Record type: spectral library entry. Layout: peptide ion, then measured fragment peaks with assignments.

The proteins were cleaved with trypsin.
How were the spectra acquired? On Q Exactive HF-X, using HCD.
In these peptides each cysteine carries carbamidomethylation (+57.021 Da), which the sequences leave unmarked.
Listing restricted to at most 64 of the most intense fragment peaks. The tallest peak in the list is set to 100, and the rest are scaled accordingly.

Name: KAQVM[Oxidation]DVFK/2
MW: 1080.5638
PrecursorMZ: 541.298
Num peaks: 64
110.0731 29
120.0826 32 immonium F
127.0887 17
129.1042 100 y(1)-18
130.0882 39 y(1)-17
136.0776 13
140.0727 12
143.1196 8
147.1150 68 y(1)
155.0834 15
168.0682 9
169.0997 7
171.1148 6
175.1216 7
183.1155 6 b(2)-17
185.0949 14
187.1104 6
197.1310 6
200.1424 7 b(2)
201.1259 7
203.1055 70
217.1397 10
229.1214 7
231.1009 48
246.1853 8
288.1233 40
294.1851 17 y(2)
369.1561 20
373.2163 12
393.2527 10 y(3)
397.1538 20
411.2554 6
439.2607 9
483.2757 6
490.2540 16
492.2641 6
492.7690 13
494.2730 10
500.7801 7
509.2983 33 precursor-64^2
518.7609 7
531.7724 9
532.2782 12
532.7829 18 precursor-17^2
595.3184 11
618.3526 22
655.3195 7 y(5)
682.3530 56
684.4377 42
689.3376 11 b(6)
722.3185 7
779.4166 8
788.4615 39
801.4404 6
813.3162 6
818.4404 6
835.4044 16
852.4598 64
882.4455 15 y(7)
889.4924 11 y(8)-64
926.4876 9
934.4677 8
935.4781 10 b(8)
953.4938 21 y(8)
Confidence: 0.99

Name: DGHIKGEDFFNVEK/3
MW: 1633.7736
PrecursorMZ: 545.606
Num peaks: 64
102.0567 9 immonium E
110.0732 19 immonium H
120.0827 42 immonium F
129.1042 56 y(1)-18
130.0883 20 y(1)-17
136.0776 10
143.1199 7
147.1149 37 y(1)
157.1357 13
171.1516 100
175.1219 8
185.1311 7
185.1678 16
187.1471 11
199.1469 53
201.1266 9
215.1422 10
218.1526 10
244.0958 7
258.1480 17 y(2)-18
260.2000 14
267.1195 11
270.1847 22
274.1225 13
274.1910 9
276.1592 24 y(2)
286.1805 32
288.2071 12
300.1600 8
310.1188 20 b(3)
317.2224 7
318.2246 8
331.2387 18
375.2292 7 y(3)
417.2508 12
423.2057 9 b(4)
426.7021 11 b(8)^2
439.7044 35
478.2222 11
486.2381 10
488.2554 11 y(12)^3
489.2746 14 y(4)
502.3325 9
507.2592 8
527.3452 17
528.3283 32
559.7728 7
591.3074 12
630.7932 9 b(11)^2
636.3437 23 y(5)
706.3385 24
715.4164 8
781.3472 8
783.4114 10 y(6)
789.3844 11
795.4089 10
819.4201 14
820.4210 16
830.5106 7
846.4678 9
878.4000 16
890.4581 51
891.4620 80
990.5246 9
Confidence: 0.99

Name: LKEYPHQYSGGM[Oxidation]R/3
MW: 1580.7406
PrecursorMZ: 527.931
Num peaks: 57
101.0721 4 immonium Q
102.0562 4 immonium E
102.3978 3
110.0734 5 immonium H
115.0888 3
115.4300 3
127.0886 3
129.1042 100
130.0885 4
136.0634 4
136.0768 4 immonium Y
147.1146 8
154.1669 3
175.1215 7 y(1)
187.1107 3
187.1458 4
198.0301 3
213.0918 2
218.2127 6
220.9094 3
228.1728 5
235.1230 8
242.1877 5 b(2)
300.9508 7
370.7169 4
401.4815 3
405.7148 3
418.3475 4
418.4044 7
448.2216 8
476.2173 4 y(8)^2
478.2413 6
484.5592 6
490.2307 8 y(12)^3
492.7419 8 y(9)-64^2
496.2642 4
519.2845 5
523.2353 4 y(5)
524.7401 11 y(9)^2
577.2670 15
606.2786 4 y(10)^2
608.3067 4
622.3051 4 b(11)-17^2
629.7988 4
670.7953 6 y(11)^2
676.3336 4
686.3022 6 y(6)
703.3366 4
734.8398 7 y(12)^2
750.3597 4 y(7)-64
763.3669 4
810.4156 4
814.3467 4 y(7)
826.3896 18
828.4051 5
953.9527 3
1564.9293 4
Confidence: 0.99